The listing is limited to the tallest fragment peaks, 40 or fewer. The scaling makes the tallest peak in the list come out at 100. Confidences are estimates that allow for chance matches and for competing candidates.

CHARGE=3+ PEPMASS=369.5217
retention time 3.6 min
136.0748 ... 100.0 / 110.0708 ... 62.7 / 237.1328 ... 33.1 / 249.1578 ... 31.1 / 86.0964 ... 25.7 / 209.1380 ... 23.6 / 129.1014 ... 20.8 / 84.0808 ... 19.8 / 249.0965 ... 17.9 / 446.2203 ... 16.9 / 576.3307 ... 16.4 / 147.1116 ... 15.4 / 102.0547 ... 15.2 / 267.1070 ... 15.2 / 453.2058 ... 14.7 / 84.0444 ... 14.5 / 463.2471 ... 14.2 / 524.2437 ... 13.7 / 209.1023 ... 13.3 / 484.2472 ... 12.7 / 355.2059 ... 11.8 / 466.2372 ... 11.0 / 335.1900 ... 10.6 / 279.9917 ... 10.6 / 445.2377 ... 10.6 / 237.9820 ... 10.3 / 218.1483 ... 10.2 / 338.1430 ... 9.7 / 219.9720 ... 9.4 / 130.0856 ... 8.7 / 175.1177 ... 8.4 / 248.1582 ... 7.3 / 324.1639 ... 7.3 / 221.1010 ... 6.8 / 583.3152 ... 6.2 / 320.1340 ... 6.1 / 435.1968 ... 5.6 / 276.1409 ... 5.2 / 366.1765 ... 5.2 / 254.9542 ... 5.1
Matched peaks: 147.1116 is y(1)+ +K; 218.1483 is y(2)+ +A; 355.2059 is y(3)+ +H; 484.2472 is y(4)+ +E; 583.3152 is y(5)+ +V; 237.1328 is b(2)+ +HV; 324.1639 is b(3)+ +S; 453.2058 is b(4)+ +E; 524.2437 is b(5)+ +A; 129.1014 is y(1)-H2O+; 130.0856 is y(1)-NH3+; 466.2372 is y(4)-H2O+; 435.1968 is b(4)-H2O+; 209.1380 is a(2)+; 320.1340 is internal EHA-H2O; 338.1430 is internal EHA; 366.1765 is internal VEH; 84.0444 is imm. E-H2O; 84.0808 is imm. K-NH3; 102.0547 is imm. E; 110.0708 is imm. H
Interpretation: HVSEAVEHAK, 0.99
Modifications: none
Chemical formula: C47H75N15O16
Monoisotopic mass: 1105.5516 Da
Intensity explained: 49%
Protein: Metal-binding protein SmbP (smbP, A0A0K2GGB0)
Residues: 34-43
Taxon: Nitrospira moscoviensis

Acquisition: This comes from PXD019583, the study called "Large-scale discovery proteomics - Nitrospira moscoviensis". Sample: Nitrospira moscoviensis. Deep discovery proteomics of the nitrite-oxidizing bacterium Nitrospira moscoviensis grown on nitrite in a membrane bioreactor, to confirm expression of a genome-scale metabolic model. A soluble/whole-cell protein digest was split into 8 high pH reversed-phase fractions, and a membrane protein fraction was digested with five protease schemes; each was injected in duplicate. The sample: run type: fraction series; strain: M-1; genome: NZ_CP011801.1; material: cells; medium: NOB mineral salts medium with nitrite; setting: membrane bioreactor, steady state; extract: soluble protein fraction, high pH reversed-phase fractionated; fraction: high pH fraction 1. Digestion was done with trypsin. Spectra from Q Exactive.